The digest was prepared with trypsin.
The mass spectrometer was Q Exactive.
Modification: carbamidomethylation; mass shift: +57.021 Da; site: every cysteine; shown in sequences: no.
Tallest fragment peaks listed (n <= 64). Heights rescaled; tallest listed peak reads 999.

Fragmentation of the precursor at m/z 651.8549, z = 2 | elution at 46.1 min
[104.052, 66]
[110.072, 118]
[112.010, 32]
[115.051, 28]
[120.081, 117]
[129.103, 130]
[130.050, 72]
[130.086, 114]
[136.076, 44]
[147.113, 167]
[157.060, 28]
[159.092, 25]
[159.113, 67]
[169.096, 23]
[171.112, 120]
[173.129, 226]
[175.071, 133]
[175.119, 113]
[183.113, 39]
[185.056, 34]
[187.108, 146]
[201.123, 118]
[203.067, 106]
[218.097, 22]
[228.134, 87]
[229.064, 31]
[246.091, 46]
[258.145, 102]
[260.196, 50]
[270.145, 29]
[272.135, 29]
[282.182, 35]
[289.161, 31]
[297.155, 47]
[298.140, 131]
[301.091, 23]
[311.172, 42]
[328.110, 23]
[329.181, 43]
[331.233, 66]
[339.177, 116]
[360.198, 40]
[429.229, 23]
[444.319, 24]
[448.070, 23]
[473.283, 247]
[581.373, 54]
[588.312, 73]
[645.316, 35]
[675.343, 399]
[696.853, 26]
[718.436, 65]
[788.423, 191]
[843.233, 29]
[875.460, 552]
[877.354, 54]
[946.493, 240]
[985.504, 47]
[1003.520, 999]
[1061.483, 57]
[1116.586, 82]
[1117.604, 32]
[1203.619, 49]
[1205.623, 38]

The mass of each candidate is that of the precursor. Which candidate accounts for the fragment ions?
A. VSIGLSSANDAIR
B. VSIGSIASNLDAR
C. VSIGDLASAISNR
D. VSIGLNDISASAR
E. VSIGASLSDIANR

Pick E, VSIGASLSDIANR. Matched b and y ions per candidate: 7 for A, 8 for B, 7 for C, 6 for D and 13 for E.

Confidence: 0.99
Identified fragments: {"175.119": "y(1)", "289.161": "y(2)", "360.198": "y(3)", "473.283": "y(4)", "588.312": "y(5)", "675.343": "y(6)", "788.423": "y(7)", "875.460": "y(8)", "946.493": "y(9)", "1003.520": "y(10)", "1116.586": "y(11)", "1203.619": "y(12)", "187.108": "b(2)", "272.135": "y(2)-NH3", "429.229": "y(8)-H2O++", "985.504": "y(10)-H2O", "169.096": "b(2)-H2O", "282.182": "b(3)-H2O", "159.113": "a(2)", "171.112": "int(IG)", "173.129": "int(SI-CO)", "175.071": "int(SD-CO)", "183.113": "int(SI-H2O)", "185.056": "int(SD-H2O)", "201.123": "int(SI)", "203.067": "int(SD)", "258.145": "int(SIG)", "329.181": "int(SIGA)"}